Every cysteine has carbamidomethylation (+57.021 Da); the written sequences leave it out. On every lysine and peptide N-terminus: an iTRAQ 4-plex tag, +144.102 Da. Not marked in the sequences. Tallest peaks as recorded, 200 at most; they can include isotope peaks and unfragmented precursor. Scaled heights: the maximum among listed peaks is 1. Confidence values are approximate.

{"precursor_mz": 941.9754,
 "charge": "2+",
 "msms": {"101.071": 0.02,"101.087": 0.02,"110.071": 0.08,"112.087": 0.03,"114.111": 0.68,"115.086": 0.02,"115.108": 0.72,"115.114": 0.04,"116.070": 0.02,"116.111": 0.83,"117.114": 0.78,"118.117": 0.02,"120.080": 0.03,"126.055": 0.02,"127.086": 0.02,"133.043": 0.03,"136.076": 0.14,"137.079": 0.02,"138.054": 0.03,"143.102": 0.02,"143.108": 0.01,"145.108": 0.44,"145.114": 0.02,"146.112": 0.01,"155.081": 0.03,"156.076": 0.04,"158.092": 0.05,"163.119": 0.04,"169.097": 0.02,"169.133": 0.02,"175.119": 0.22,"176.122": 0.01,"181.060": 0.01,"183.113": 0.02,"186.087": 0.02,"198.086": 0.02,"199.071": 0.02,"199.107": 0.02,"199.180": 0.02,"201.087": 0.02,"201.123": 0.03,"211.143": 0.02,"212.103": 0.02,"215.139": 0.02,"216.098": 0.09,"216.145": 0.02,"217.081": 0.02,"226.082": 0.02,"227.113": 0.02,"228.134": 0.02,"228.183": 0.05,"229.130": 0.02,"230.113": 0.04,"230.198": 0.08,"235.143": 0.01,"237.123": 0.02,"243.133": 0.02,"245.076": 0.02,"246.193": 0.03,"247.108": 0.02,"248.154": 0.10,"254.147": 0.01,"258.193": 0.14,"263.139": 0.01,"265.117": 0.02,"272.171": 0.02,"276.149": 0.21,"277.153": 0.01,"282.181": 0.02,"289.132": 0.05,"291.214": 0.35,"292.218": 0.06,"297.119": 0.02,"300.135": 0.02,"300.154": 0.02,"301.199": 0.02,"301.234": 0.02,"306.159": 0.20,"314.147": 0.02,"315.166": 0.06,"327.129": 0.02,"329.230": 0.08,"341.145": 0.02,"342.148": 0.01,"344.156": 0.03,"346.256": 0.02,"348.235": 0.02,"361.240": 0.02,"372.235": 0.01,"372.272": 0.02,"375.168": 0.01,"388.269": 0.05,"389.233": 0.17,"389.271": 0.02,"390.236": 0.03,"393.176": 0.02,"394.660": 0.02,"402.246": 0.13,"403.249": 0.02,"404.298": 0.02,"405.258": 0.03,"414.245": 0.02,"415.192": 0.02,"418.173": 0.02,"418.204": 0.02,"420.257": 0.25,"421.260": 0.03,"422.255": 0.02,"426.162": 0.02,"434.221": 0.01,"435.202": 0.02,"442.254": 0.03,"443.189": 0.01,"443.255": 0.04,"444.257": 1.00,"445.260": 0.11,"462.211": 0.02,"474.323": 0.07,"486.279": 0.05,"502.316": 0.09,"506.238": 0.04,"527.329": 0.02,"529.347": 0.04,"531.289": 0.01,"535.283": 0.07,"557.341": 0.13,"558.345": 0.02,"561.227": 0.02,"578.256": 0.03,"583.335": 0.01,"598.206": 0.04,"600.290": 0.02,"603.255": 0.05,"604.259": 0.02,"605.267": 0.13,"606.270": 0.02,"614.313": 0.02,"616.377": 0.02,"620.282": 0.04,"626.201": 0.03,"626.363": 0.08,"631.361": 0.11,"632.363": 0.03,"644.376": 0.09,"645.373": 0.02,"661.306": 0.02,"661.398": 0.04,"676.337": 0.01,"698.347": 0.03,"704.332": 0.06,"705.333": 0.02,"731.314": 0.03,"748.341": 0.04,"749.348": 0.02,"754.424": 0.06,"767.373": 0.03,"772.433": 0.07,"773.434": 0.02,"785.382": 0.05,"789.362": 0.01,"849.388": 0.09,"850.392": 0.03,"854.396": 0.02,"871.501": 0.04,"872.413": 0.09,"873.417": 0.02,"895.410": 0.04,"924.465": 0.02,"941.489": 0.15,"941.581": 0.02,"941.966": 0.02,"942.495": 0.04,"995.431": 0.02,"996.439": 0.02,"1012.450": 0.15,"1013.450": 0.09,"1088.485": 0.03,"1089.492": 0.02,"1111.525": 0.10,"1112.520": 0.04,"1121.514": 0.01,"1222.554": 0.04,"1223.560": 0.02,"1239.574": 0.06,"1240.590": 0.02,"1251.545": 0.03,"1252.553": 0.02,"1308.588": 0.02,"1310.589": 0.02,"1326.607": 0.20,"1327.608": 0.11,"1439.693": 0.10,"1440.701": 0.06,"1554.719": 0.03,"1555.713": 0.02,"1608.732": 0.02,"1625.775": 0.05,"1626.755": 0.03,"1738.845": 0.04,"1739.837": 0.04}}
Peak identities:
175.119,y1 +R
306.159,y2 +M
435.202,y3 +E
506.238,y4 +A
620.282,y5 +N
748.341,y6 +Q
849.388,y7 +T
1012.450,y8 +Y
1111.525,y9 +V
1239.574,y10 +Q
1326.607,y11 +S
1439.693,y12 +I
1554.719,y13 +D
258.193,b1 +I
329.230,b2 +A
444.257,b3 +D
557.341,b4 +I
644.376,b5 +S
772.433,b6 +Q
871.501,b7 +V
158.092,y1-NH3
289.132,y2-NH3
418.173,y3-NH3
603.255,y5-NH3
731.314,y6-NH3
995.431,y8-NH3
1222.554,y10-NH3
1308.588,y11-H2O
1608.732,y14-NH3
626.363,b5-H2O
754.424,b6-H2O
230.198,a1
301.234,a2
529.347,a4
616.377,a5
183.113,int IS-H2O
186.087,int NA
198.086,int SQ-H2O
201.087,int AE
201.123,int IS
212.103,int TQ-H2O
216.098,int SQ
228.134,int QV
230.113,int TQ
235.143,int VY-CO
237.123,int YT-CO
247.108,int YT-H2O
263.139,int VY
265.117,int YT
300.154,int ADI
314.147,int QNA
315.166,int SQV
344.156,int TQN
375.168,int YTQ-H2O
393.176,int YTQ
415.192,int TQNA
443.189,int QNAE
101.071,imm Q
112.087,imm R-NH3
136.076,imm Y
145.108,whole tag
114.111,reporter ion
115.108,reporter ion
115.114,reporter ion
116.111,reporter ion
117.114,reporter ion
118.117,reporter ion isotope
137.079,imm Y isotope
146.112,whole tag isotope
176.122,y1 isotope
445.260,b3 isotope
558.345,b4 isotope
604.259,y5-NH3 isotope
749.348,y6 isotope
773.434,b6 isotope
850.392,y7 isotope
996.439,y8-NH3 isotope
1013.450,y8 isotope
1112.520,y9 isotope
1223.560,y10-NH3 isotope
1327.608,y11 isotope
1440.701,y12 isotope
1555.713,y13 isotope
Candidate peptides: {"IADISQVYTQNAEMR": 0.99}
Calculated monoisotopic mass: 1881.9376 Da
Precursor error: -0.7 ppm
Cleavages seen: 14 of 14
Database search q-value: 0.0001
Taxon: Mus musculus
Observed mass: 1881.936 Da
Residues the ladder does not order: none

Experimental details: Source organism: Mus musculus. Conditions of this sample: material: sperm; itraq mix: Cmtm4 knockout and wild type. Digest: trypsin. Acquired on Q Exactive.